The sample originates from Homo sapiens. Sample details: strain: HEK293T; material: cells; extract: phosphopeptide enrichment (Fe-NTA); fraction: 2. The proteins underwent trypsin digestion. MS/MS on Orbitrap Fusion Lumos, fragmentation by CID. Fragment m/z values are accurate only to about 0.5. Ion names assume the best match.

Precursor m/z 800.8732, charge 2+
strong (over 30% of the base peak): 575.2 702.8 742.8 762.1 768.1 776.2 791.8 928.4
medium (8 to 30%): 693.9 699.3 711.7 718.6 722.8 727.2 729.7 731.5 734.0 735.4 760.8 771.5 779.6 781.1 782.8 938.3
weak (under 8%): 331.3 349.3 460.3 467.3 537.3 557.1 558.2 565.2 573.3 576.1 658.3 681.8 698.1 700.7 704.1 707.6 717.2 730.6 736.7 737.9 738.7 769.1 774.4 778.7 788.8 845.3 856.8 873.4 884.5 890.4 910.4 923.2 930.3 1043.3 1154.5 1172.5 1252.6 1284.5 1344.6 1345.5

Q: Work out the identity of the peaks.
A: y3 349.3; b3 573.3; y5 575.2; y5 M+1 576.1; y6-H3PO4 658.3; b5-H2O 699.3; p-H2O^2 791.8; b6 845.3; y8-H3PO4 873.4; y7 884.5; b7-H3PO4 928.4; y9-H3PO4 930.3; b9-H3PO4 1154.5; y11-H3PO4 1172.5

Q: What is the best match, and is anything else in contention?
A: [TMT6plex]-TELGSQT[Phospho]PESSR, probability 99%

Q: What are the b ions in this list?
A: b3 and b6.

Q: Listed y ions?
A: y3, y5 and y7.

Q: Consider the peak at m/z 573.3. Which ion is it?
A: The annotation at m/z 573.3 is b3, which stands for the first 3 residues (TEL), charge 1+.